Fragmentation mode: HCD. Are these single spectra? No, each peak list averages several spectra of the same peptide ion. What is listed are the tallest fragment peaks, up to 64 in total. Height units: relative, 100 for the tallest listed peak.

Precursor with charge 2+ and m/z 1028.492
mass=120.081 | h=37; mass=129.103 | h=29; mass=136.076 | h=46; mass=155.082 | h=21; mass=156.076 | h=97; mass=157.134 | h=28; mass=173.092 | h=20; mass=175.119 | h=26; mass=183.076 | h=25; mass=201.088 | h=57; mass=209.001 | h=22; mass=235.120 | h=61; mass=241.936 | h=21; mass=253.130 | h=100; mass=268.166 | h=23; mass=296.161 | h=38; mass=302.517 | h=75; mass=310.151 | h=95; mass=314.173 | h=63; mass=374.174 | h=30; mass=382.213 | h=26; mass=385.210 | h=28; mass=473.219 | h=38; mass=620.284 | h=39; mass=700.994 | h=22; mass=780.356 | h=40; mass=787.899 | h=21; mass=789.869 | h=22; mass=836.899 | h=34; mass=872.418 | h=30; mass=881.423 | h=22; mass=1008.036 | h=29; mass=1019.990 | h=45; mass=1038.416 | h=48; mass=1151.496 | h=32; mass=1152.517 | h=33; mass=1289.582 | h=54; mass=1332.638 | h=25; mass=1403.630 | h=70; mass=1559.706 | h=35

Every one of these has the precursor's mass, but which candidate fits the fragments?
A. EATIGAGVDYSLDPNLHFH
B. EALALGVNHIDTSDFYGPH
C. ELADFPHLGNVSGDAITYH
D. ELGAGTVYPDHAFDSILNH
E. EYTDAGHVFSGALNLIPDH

B (EALALGVNHIDTSDFYGPH). Ion matches (b and y): 2 for A, 10 for B, 2 for C, 1 for D and 1 for E.

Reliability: confident
Peaks accounted for:
imm(F)	120.08
imm(Y)	136.08
int(GP)	155.08
y(1)+	156.08
a(2)+	173.09
b(2)-H2O+	183.08
b(2)+	201.09
y(2)-H2O+	235.12
y(2)+	253.13
b(3)-H2O+	296.16
y(3)+	310.15
b(3)+	314.17
b(4)+	385.21
y(4)+	473.22
y(5)+	620.28
parent-NH3++	1019.99
y(9)+	1038.42
y(10)+	1151.50
y(10)+ iso1	1152.52